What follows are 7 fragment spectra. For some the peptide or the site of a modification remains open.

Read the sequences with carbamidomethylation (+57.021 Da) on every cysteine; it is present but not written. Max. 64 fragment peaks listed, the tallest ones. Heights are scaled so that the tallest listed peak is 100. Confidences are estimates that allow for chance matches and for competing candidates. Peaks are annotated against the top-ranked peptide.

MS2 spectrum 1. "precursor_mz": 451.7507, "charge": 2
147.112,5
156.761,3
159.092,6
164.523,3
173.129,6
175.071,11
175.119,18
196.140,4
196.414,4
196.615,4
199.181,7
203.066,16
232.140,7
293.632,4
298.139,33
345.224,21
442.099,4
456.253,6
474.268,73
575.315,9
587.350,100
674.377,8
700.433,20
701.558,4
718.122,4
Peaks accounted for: 175.119 [y1 +R]; 232.140 [y2 +G]; 345.224 [y3 +L]; 474.268 [y4 +E]; 587.350 [y5 +L]; 700.433 [y6 +L]; 203.066 [b2 +DS]; 456.253 [y4-H2O]; 298.139 [b3-H2O]; 175.071 [a2]
Leading candidate: DSLLELGR, secure, 99%

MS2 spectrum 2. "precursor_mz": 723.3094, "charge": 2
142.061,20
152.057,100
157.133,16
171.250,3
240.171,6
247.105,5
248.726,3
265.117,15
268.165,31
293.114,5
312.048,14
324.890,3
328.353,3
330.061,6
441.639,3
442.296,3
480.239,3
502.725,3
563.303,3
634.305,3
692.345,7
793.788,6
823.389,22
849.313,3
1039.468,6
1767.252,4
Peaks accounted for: 563.303 [y5]; 692.345 [y6 +E]; 823.389 [y7 +M]; 1039.468 [y9 +SE]; 293.114 [b2 +EY]; 265.117 [a2]
Leading candidate: EYNSEMESELSK, probable, 90%

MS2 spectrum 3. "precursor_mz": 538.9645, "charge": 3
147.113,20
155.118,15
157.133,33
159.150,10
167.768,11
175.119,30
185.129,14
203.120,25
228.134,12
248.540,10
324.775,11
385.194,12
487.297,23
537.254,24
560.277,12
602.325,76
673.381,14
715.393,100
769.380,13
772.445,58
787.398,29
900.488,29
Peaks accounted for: 175.119 [y1 +R]; 487.297 [y4 +QAI]; 602.325 [y5 +D]; 787.398 [b7]; 900.488 [b8 +L]; 769.380 [b7-H2O]; 385.194 [b7-H2O++]
Leading candidate: VTRAEETLLDQAIR, probable, 90%

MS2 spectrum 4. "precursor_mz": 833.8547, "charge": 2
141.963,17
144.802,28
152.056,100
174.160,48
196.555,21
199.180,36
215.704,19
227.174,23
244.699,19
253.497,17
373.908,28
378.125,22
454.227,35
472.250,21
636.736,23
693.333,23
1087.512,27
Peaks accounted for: 454.227 [y4]; 378.125 [b3 +DDF]
Leading candidate: DDFYNASWVDGYSK, uncertain, 60%

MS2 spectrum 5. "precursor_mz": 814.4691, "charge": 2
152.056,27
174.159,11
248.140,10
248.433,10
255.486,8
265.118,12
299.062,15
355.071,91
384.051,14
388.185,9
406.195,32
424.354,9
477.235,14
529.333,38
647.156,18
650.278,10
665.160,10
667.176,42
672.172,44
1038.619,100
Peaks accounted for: 529.333 [y5]; 1038.619 [y10]; 406.195 [b3 +EYL]; 477.235 [b4 +A]; 388.185 [b3-H2O]; 265.118 [a2]
Leading candidate: EYLALPAEIVPATIK, probable, 90%

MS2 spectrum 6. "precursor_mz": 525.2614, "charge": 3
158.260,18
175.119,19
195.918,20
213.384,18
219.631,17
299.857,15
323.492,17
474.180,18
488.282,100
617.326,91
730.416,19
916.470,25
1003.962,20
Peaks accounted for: 175.119 [y1 +R]; 488.282 [y4 +EAI]; 617.326 [y5 +E]; 730.416 [y6 +I]; 916.470 [y8 +GE]; 474.180 [b4]
Leading candidate: TDEQALGEIEEAIR, probable, 90%

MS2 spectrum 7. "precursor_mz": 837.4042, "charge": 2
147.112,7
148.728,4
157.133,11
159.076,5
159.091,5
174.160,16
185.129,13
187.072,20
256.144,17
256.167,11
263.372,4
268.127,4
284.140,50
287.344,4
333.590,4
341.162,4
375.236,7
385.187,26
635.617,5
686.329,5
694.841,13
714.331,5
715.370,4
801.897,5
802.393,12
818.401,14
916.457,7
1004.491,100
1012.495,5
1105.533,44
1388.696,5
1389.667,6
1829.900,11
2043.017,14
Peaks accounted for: 147.112 [y1 +K]; 1004.491 [y8]; 1105.533 [y9 +T]; 1388.696 [y11 +PW]; 694.841 [y11++]; 187.072 [b2 +GE]; 686.329 [y11-NH3++]; 268.127 [b3-H2O]; 159.076 [a2]; 256.144 [PW-CO internal]; 284.140 [PW internal]; 385.187 [PWT internal]; 159.091 [W immonium]
Leading candidate: GEVPWTPCMQVELK, probable, 90%

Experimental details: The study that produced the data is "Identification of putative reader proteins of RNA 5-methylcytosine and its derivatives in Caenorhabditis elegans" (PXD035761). Source species: Caenorhabditis elegans. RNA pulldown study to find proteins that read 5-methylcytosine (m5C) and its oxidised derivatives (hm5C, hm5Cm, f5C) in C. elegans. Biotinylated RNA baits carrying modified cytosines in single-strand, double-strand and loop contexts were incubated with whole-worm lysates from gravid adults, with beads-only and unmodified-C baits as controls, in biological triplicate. Proteolysis was carried out with trypsin. Run on Q Exactive. Where isotope peaks gave a fragment's charge, it was converted to its singly charged m/z.